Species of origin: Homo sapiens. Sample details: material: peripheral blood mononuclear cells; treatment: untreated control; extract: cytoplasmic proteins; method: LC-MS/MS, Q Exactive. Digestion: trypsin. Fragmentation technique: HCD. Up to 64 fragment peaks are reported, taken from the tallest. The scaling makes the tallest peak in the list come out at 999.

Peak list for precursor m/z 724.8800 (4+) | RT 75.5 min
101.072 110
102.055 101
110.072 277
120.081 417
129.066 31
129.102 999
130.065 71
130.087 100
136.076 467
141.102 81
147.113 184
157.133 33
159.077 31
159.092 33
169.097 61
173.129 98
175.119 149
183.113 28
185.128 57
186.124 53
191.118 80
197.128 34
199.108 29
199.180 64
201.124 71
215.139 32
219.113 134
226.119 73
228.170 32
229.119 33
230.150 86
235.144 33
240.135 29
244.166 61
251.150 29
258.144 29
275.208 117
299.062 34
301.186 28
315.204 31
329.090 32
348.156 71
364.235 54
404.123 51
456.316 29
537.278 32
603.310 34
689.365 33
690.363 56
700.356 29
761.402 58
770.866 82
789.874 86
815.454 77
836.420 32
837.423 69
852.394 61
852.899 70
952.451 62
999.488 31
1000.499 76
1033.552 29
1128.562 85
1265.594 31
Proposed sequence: TKLLHQTGLSLYSTSHGFYEEEVKK at M+1
Reliability: highly likely
PTMs: none | Chemical formula: C131H203N33O41 | Monoisotopic mass: 2894.4814 Da | Precursor neutral mass: 2895.491 Da (M+1 peak) | Order not shown by the fragments: T1-K2, H5-L9, S10-L11, S13-S15, G17-Y19, E20-V23
Fragment annotation:
147.113,y1
275.208,y2
761.402,y6
1128.562,y9
1265.594,y10
770.866,y13 2+
852.394,y14 2+
952.451,y16 2+
230.150,b2
456.316,b4
129.102,y1-H2O
130.087,y1-NH3
1000.499,y17-NH3 2+
240.135,internal GLS-H2O
258.144,internal GLS
364.235,internal LLH
101.072,immonium Q
102.055,immonium E
110.072,immonium H
120.081,immonium F
136.076,immonium Y
852.899,y14 2+ M+1